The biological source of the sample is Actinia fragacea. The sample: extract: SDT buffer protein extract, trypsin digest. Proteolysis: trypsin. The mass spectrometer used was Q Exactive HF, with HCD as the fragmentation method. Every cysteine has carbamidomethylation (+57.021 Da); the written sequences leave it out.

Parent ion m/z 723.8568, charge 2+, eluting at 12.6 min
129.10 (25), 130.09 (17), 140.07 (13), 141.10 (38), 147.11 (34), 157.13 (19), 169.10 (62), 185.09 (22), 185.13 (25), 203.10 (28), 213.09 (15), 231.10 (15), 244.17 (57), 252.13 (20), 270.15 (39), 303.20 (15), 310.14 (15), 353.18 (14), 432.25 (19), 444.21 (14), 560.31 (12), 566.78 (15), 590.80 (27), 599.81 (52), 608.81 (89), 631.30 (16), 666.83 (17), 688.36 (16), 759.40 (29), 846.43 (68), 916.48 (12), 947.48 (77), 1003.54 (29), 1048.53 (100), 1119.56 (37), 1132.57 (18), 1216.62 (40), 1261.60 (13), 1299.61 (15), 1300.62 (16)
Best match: ETPATTSAQQSTPK (very strong)
Molecular formula: C59H99N17O25
Matched intensity: 75%
Bond coverage: 11 of 13
Protein: Ataxin-2 homolog isoform X1 (LOC116288778, A0A6P8H899)
Neutral mass: 1445.699 Da
Ion assignments: 147.11 (y1), 244.17 (y2), 432.25 (y4), 560.31 (y5), 688.36 (y6), 759.40 (y7), 846.43 (y8), 947.48 (y9), 1048.53 (y10), 1119.56 (y11), 1216.62 (y12), 608.81 (y12^2+), 231.10 (b2), 129.10 (y1-H2O), 130.09 (y1-NH3), 599.81 (y12-H2O^2+), 213.09 (b2-H2O), 310.14 (b3-H2O), 203.10 (a2), 141.10 (int(PA-CO)), 169.10 (int(PA)), 252.13 (int(TPA-H2O)), 270.15 (int(TPA))